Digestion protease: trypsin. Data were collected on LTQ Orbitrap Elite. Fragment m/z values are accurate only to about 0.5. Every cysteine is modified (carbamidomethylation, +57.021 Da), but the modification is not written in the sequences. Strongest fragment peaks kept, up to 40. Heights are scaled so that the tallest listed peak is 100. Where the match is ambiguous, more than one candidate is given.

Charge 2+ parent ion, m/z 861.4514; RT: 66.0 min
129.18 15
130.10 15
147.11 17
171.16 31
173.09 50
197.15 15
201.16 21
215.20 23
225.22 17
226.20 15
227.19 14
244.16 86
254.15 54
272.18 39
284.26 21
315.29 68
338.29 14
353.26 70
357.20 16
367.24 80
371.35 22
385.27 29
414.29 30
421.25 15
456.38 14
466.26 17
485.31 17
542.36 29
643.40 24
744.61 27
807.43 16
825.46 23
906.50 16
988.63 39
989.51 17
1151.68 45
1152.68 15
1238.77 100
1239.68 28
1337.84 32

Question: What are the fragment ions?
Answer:
  1238.77 y12+
  244.16 y2+
  367.24 b4-H2O+
  315.29 y3+
  1151.68 y11+
  988.63 y10+
  1337.84 y13+
  171.16 b2+
  414.29 y4+
  385.27 b4+
  542.36 y6+
  1239.68 y12+ 13C
  744.61 y8+
  643.40 y7+
  284.26 b3+
  989.51 y10+ 13C
  466.26 b5-H2O+
  147.11 y1+
  485.31 y5+
  129.18 y1-H2O+
  421.25 y9-H2O++
  1152.68 y11+ 13C
  456.38 a5+

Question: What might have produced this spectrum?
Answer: IGITVSYEDTTGAVAPK (0.99)